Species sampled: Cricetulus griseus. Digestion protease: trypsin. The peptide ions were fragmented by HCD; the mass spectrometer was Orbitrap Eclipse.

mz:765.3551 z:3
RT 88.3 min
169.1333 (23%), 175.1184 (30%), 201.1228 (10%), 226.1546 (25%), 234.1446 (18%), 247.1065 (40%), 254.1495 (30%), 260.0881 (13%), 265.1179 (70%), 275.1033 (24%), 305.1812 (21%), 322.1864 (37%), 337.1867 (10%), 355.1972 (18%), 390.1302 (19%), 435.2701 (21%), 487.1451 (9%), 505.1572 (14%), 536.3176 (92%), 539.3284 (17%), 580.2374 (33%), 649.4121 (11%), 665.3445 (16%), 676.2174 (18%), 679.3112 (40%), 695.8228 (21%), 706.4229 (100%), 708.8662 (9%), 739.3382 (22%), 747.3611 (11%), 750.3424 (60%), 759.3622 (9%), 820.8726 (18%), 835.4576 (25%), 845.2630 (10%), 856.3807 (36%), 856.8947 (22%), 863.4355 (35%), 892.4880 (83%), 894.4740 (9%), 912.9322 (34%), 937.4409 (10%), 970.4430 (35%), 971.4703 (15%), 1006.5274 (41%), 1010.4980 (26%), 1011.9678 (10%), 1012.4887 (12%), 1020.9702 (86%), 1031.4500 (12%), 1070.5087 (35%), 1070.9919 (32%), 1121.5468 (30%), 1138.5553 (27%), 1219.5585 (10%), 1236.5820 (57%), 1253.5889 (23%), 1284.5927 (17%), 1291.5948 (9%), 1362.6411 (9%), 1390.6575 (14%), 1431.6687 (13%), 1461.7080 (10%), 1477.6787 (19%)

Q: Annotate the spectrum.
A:
234.14  y2
305.18  y3
580.24  y5
679.31  y6
750.34  y7
863.44  y8
1010.50  y9
1138.56  y11
1253.59  y12
1390.66  y13
695.82  y13++
1477.68  y14
739.34  y14++
820.87  y15++
856.38  y16++
912.93  y17++
970.44  y18++
1020.97  y19++
1070.51  y20++
254.15  b3
355.20  b4
1284.59  b13
1431.67  b14
1121.55  y11-NH3
1011.97  y19-H2O++
337.19  b4-H2O
226.15  a3
759.36  precursor-H2O+++
201.12  int. VT

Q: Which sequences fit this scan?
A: GPVTDLAYSHDGAFLAVC[+57.0215]DASK (probable)

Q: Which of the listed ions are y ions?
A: y2, y3, y5, y6, y7, y8, y9, y11, y12, y13, y14, y15, y16, y17, y18, y19 and y20.

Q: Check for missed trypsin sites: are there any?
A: No, none.

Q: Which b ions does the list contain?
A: b3, b4, b13 and b14.

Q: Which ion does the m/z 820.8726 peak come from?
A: The ion y15++ accounts for m/z 820.8726: the last 15 residues (YSHDGAFLAVCDASK), charge 2+.